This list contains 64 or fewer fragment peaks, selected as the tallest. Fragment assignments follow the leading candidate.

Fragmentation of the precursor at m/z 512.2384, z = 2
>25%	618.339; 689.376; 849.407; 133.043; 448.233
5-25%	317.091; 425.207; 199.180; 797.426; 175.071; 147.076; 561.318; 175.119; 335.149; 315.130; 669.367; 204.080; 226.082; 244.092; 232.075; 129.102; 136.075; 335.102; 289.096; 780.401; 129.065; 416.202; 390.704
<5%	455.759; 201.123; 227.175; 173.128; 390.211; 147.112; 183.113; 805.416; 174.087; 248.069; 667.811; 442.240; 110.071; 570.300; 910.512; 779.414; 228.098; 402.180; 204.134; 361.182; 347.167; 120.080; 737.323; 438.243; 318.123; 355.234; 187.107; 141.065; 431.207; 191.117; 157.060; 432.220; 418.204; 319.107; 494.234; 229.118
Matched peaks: 618.339: y_5; 689.376: y_6; 849.407: y_7; 133.043: immonium C(cam); 448.233: y_3; 317.091: b_3-H2O; 425.207: y_7 2+; 199.180: internal LL-CO; 175.071: b_2; 147.076: a_2; 561.318: y_4; 175.119: y_1; 335.149: y_2; 204.080: internal C(+57.02)A-CO; 232.075: internal C(+57.02)A; 335.102: b_3; 289.096: internal C(+57.02)AG; 129.065: internal AG; 227.175: internal LL; 248.069: internal SC(+57.02); 402.180: internal C(+57.02)AGL; 318.123: y_2-NH3; 355.234: internal AGLL; 431.207: y_3-NH3; 157.060: b_2-H2O; 319.107: internal SC(+57.02)A
Top candidate: SSC(+57.02)AGLLC(+57.02)R
How sure: 0.99
PTMs: carbamidomethylation on C3 and carbamidomethylation on C8 | Calculated monoisotopic mass: 1022.4637 Da | Matched intensity: 72% | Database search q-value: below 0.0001 | Precursor neutral mass: 1022.462 Da

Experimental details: Sample source (organism): Homo sapiens. The study asks how the lysosomal protein TMEM55B coordinates cellular responses to oxidative stress. GFP-tagged TMEM55B (wild type or the PPXY-motif mutant P66A) was immunoprecipitated from U2OS cells treated with or without sodium arsenite, and the interactors and ubiquitination sites of TMEM55B were identified by mass spectrometry. Experimental condition: strain: U2OS; material: cells; genotype: overexpression of TMEM55B-GFP; extract: GFP immunoprecipitation, gel bands. Digested with trypsin. Setup: Orbitrap Fusion Lumos, HCD.